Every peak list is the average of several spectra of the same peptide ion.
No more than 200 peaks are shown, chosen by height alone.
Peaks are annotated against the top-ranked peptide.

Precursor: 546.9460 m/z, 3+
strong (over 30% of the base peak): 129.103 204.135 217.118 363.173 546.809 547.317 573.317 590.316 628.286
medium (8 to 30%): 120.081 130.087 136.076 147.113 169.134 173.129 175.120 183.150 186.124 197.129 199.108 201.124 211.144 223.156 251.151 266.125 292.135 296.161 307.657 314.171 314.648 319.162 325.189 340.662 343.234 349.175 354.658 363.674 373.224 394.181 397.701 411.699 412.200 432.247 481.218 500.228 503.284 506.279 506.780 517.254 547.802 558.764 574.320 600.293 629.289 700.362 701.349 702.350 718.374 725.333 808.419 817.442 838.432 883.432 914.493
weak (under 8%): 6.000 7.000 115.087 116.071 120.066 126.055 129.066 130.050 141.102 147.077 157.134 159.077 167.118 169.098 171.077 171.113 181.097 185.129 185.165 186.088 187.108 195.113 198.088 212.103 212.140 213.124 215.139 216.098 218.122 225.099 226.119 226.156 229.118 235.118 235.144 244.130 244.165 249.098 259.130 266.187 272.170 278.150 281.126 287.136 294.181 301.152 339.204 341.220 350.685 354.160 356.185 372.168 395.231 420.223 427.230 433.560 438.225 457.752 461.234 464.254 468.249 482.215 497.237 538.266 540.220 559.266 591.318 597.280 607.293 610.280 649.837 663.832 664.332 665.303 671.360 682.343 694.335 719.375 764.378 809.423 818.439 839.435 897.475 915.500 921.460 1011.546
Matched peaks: b6 at 628.286, b7^2 at 363.173, y1-H2O at 129.103, y2 at 204.135, y6 at 590.316, y7-NH3 at 701.349, y10^2 at 506.279, y7 at 718.374, y3 at 319.162, b8^2 at 411.699, internal-PV-CO at 169.134, b6 M+1 at 629.289, imm. F at 120.081, y1 at 147.113, y9 at 914.493, y5 at 503.284, b7^2 M+1 at 363.674, b5 at 500.228, y8 at 817.442, y4 at 432.247, y10^2 M+1 at 506.780, y1-NH3 at 130.087, internal-LD-CO at 201.124, y7-H2O at 700.362, internal-HGA at 266.125, internal-HGAQ at 394.181, b7 at 725.333, a6 at 600.293, b7-NH3^2 at 354.658, b6^2 at 314.648, b8^2 M+1 at 412.200, internal-PVQ at 325.189, internal-PV at 197.129, y2-H2O at 186.124, y7-NH3 M+1 at 702.350, y9 M+1 at 915.500, y6 M+1 at 591.318, b9 at 921.460, y7 M+1 at 719.375, y9^2 at 457.752, y8 M+1 at 818.439, y7-H2O^2 at 350.685, b3-H2O at 354.160, b9^2 at 461.234, internal-LD at 229.118, y10 at 1011.546, internal-AL-CO at 157.134, y9-NH3 at 897.475, internal-PPV at 294.181, b6-H2O at 610.280, b3 at 372.168, internal-QSA at 287.136, internal-PP at 195.113, b5-H2O at 482.215, internal-PP-CO at 167.118, internal-QP at 226.119, internal-SA at 159.077, y3-H2O at 301.152, internal-GA at 129.066, internal-SH at 225.099, internal-QS-H2O at 198.088, internal-AL at 185.129, y2-NH3 at 187.108, internal-QS at 216.098
Leading candidate: FSHGAQPPVQSALDGK
Match probability: 99%
Theoretical neutral mass: 1637.8162 Da
Cleavages seen: 12 of 15
Order not shown by the fragments: F1-H3, G4-A5

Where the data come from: This sample is of Escherichia coli origin. The fragmentation method was HCD.